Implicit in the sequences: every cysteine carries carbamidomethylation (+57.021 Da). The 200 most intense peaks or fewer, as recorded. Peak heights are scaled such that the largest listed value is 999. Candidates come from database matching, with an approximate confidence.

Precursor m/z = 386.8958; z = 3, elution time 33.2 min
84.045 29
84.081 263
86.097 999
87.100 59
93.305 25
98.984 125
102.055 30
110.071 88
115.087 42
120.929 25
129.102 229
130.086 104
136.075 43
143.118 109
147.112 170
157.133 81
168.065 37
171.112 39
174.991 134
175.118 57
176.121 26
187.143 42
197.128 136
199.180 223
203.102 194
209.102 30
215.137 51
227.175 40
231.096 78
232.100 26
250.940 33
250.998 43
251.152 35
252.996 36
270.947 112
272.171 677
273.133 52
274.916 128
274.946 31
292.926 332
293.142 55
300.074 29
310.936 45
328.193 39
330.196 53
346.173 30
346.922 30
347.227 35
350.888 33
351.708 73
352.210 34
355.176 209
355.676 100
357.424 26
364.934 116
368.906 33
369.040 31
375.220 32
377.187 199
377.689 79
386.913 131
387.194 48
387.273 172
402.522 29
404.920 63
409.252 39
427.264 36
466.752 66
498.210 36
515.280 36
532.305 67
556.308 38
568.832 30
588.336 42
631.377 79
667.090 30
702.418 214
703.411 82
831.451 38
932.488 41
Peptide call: LLTEAGAKVEK 99%
Modified residues: none
Formula: C51H91N13O17
Precursor mass error: -0.0 ppm
Cleavages seen: 6 of 10
Protein: Pyruvate carboxylase (BATR1942_05205, A0ABM5LVT0)
Organism: Bacillus atrophaeus
Neutral mass: 1157.666 Da
Order not fixed by the main ion series: G6-K8, V9-E10
Fragment ions:
* 84.045 = imm E-H2O
* 84.081 = imm K-NH3
* 86.097 = imm L/I
* 87.100 = imm L/I 13C
* 102.055 = imm E
* 129.102 = y1-H2O
* 130.086 = y1-NH3
* 147.112 = y1
* 199.180 = a2
* 227.175 = b2
* 328.193 = int(AGAK)
* 351.708 = y7++
* 352.210 = y7++ 13C
* 375.220 = y3
* 466.752 = y9++
* 631.377 = y6
* 702.418 = y7
* 831.451 = y8
* 932.488 = y9

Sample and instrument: Sample source (organism): Bacillus atrophaeus ATCC 9372. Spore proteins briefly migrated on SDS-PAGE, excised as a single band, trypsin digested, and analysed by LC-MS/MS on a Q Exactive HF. Recorded for this sample: strain: ATCC 9372; material: spores; extract: SDS-PAGE single band, trypsin digest. Digestion: trypsin. What were the spectra measured on? Q Exactive HF.